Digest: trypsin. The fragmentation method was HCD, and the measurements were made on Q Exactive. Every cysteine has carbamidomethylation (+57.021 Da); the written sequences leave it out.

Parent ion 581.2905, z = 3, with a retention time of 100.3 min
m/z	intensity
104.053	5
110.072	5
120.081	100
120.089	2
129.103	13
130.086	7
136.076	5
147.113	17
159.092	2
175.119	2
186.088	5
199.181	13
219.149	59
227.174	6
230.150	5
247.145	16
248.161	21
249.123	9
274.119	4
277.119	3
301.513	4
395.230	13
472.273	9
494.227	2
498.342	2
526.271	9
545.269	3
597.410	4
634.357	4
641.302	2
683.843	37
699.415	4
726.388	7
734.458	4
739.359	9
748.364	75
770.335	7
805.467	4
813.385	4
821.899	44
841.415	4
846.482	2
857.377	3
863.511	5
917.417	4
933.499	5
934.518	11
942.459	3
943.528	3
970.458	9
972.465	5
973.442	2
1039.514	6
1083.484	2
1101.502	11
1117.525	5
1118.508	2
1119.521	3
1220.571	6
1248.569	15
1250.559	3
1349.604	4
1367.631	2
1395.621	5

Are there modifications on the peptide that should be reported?
Yes, deamidation on N9.

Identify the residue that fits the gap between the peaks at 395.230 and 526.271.
Peak-to-peak difference 131.041; matches methionine (M), residue mass 131.040.

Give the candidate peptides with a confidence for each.
VFEGNRPTN[+0.9840]SIMFTK
Certainty: secure
Not ruled out: nothing close

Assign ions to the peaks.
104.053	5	Imm-M
110.072	5	?
120.081	100	Imm-F
120.089	2	?
129.103	13	y1-H2O
130.086	7	y1-NH3
136.076	5	?
147.113	17	y1
159.092	2	?
175.119	2	?
186.088	5	?
199.181	13	?
219.149	59	a2
227.174	6	?
230.150	5	y2-H2O
247.145	16	b2
248.161	21	y2
249.123	9	int. FT
274.119	4	?
277.119	3	int. FE
301.513	4	?
395.230	13	y3
472.273	9	?
494.227	2	?
498.342	2	?
526.271	9	y4
545.269	3	?
597.410	4	?
634.357	4	?
641.302	2	?
683.843	37	y12++
699.415	4	?
726.388	7	y6
734.458	4	?
739.359	9	y13-H2O++
748.364	75	y13++
770.335	7	?
805.467	4	?
813.385	4	y14-NH3++
821.899	44	y14++
841.415	4	y7
846.482	2	?
857.377	3	?
863.511	5	?
917.417	4	?
933.499	5	?
934.518	11	?
942.459	3	y8
943.528	3	?
970.458	9	?
972.465	5	?
973.442	2	?
1039.514	6	y9
1083.484	2	?
1101.502	11	?
1117.525	5	?
1118.508	2	?
1119.521	3	?
1220.571	6	?
1248.569	15	?
1250.559	3	?
1349.604	4	?
1367.631	2	?
1395.621	5	?